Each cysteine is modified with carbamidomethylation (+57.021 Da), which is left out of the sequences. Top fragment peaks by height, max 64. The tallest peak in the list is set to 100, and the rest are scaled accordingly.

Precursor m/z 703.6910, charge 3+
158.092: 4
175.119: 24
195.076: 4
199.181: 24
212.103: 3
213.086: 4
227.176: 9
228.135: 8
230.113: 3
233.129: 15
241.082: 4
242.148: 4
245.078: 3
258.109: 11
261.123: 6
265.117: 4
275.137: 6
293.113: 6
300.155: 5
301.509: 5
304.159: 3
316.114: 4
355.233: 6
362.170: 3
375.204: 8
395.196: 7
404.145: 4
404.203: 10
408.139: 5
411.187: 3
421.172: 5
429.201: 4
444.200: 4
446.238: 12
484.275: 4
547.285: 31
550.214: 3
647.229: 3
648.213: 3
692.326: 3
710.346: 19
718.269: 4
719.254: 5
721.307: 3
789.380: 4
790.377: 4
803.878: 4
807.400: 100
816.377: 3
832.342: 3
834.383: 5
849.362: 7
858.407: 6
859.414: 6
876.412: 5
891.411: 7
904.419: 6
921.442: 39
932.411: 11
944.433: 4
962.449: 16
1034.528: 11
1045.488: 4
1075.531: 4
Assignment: LIQEYEDALLNPYTAAER - 0.99
Elemental formula: C94H145N23O32; Calculated mass: 2108.0426 Da; Error: +4.1 ppm; Backbone bonds with an ion: 14 of 17; Source protein: Acyl-CoA carboxylase subunit beta (OGH68_23080, A0ABY6IAN4); Measured neutral mass: 2108.051 Da
Fragment ions: {"y1-NH3": 158.092, "y1": 175.119, "a2": 199.181, "int NP": 212.103, "b2": 227.176, "int LN": 228.135, "int QE-CO": 230.113, "int PY-CO": 233.129, "int IQ": 242.148, "int ED": 245.078, "int QE": 258.109, "int PY": 261.123, "int YT": 265.117, "int EY": 293.113, "int DAL": 300.155, "y2": 304.159, "int EDA": 316.114, "b3": 355.233, "int PYT": 362.170, "y3": 375.204, "y7-H2O 2+": 395.196, "y7 2+": 404.203, "int YED": 408.139, "int QEY": 421.172, "int EDAL": 429.201, "y4": 446.238, "b4": 484.275, "y5": 547.285, "int QEYE": 550.214, "y6": 710.346, "y7-H2O": 789.380, "y7-NH3": 790.377, "y7": 807.400, "b7": 891.411, "y8-NH3": 904.419, "y8": 921.442, "b8-H2O": 944.433, "b8": 962.449, "y9": 1034.528, "b9": 1075.531}

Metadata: The material is from Streptomyces peucetius subsp. caesius. The protein sample was treated with trypsin for digestion. MS instrument: Q Exactive HF | fragmentation: HCD.